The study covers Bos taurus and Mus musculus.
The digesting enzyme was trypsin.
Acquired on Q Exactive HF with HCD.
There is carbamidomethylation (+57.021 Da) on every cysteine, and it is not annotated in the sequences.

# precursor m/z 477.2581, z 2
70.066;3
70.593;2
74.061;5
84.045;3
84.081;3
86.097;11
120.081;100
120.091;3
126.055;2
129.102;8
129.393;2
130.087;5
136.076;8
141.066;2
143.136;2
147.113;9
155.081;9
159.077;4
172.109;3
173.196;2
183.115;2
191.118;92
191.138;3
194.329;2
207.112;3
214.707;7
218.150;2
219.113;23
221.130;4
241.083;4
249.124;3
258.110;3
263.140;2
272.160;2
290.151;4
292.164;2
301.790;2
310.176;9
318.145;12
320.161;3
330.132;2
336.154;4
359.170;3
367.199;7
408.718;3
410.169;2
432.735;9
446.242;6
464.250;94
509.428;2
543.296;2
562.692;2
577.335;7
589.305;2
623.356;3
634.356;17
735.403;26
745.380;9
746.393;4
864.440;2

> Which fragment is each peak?
70.07 (imm. P) | 74.06 (imm. T) | 84.08 (imm. K-NH3) | 86.10 (imm. L/I) | 120.08 (imm. F) | 129.10 (y1-H2O) | 130.09 (y1-NH3) | 136.08 (imm. Y) | 141.07 (int TG-H2O) | 147.11 (y1) | 155.08 (int PG) | 159.08 (int TG) | 191.12 (a2) | 219.11 (b2) | 221.13 (int FT-CO) | 249.12 (int FT) | 272.16 (int TGL) | 292.16 (a3) | 310.18 (y2) | 318.15 (int PGY) | 320.16 (b3) | 359.17 (b4-H2O) | 367.20 (y3) | 432.74 (y8-H2O++) | 446.24 (y4-H2O) | 464.25 (y4) | 577.34 (y5) | 634.36 (y6) | 735.40 (y7)

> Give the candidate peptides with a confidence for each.
AFTGLPGYK, firm, 99%

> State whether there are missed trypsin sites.
No missed sites.

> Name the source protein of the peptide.
Interphotoreceptor matrix proteoglycan 2 (Impg2, Q80XH2, Mus musculus), residues 276 to 284; the same sequence is also encoded elsewhere (other genes: 1).